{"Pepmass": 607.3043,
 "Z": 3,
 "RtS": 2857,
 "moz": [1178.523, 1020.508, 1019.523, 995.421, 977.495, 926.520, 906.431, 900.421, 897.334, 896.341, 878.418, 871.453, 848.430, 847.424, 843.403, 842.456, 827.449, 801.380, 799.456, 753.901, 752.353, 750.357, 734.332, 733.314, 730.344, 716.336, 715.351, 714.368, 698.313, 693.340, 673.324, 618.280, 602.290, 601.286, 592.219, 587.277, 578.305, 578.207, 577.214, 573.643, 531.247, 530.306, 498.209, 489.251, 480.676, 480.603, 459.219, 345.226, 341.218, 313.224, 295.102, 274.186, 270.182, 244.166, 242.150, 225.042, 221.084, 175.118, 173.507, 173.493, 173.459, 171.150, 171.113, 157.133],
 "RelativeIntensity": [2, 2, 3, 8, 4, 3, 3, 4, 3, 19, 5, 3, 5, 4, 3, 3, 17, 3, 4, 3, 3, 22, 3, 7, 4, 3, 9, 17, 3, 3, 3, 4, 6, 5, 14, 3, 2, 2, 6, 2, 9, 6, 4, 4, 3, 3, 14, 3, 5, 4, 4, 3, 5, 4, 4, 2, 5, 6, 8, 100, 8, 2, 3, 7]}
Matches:
1. AIGVLTSGGDAQGM(diox)NAAVR | 90%
Modifications: dioxidation on M14 | Formula: C73H126N24O28S | Theoretical neutral mass: 1818.8894 Da | Explained intensity: 17% | Backbone bonds with an ion: 11 of 18 | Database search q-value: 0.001 | Neutral mass: 1818.891 Da
Assignments:
750.357 y7
157.133 a2
175.118 y1
530.306 y5
878.418 y8
341.218 b4
242.150 b3
313.224 a4
345.226 y3
693.340 y6
871.453 b10
274.186 y2
1178.523 y12

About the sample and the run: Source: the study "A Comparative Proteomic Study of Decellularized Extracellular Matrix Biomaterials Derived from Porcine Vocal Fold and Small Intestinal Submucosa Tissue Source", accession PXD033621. The sample comes from Sus scrofa. Proteins were cut into peptides with trypsin. Measured on Orbitrap Fusion.